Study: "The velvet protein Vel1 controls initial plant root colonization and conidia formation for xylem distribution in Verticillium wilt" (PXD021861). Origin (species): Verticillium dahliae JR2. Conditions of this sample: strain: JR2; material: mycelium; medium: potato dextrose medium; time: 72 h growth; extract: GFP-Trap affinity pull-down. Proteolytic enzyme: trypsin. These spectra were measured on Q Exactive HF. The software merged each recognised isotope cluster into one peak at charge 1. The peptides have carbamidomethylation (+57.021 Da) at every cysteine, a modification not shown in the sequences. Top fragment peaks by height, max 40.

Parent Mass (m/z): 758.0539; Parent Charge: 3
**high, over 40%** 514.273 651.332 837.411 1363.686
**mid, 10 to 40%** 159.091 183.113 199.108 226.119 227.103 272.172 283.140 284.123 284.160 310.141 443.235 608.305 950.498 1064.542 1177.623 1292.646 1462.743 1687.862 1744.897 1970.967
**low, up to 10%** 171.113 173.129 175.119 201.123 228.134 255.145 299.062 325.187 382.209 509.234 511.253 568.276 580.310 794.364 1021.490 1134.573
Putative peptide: ISTPEGPQVADLNIWHAGNPR
P(correct): 0.99
PTMs: none
Molecular formula: C100H154N30O31
Monoisotopic mass: 2271.1396 Da
Mass error: +0.1 ppm
Share of listed intensity explained: 94%
Cleavages seen: 16 of 20
Order not shown by the fragments: I1-S2, P4-E5, P7-Q8, G18-N19
Identified fragments: W immonium 159.09, internal VA 171.11, a2 173.13, y1 175.12, b2-H2O 183.11, internal TP 199.11, b2 201.12, internal PQ 226.12, internal PE 227.10, internal QV 228.13, y2-NH3 255.15, y2 272.17, internal GPQ 283.14, internal PEG 284.12, b3-H2O 284.16, internal PQV 325.19, internal GPQV 382.21, y4 443.24, internal PEGPQ 509.23, internal PQVAD 511.25, y5 514.27, internal PEGPQV 608.31, y6 651.33, y7 837.41, y8 950.50, y9 1064.54, y10 1177.62, y11 1292.65, y12 1363.69, y13 1462.74, y15 1687.86, y16 1744.90, y18 1970.97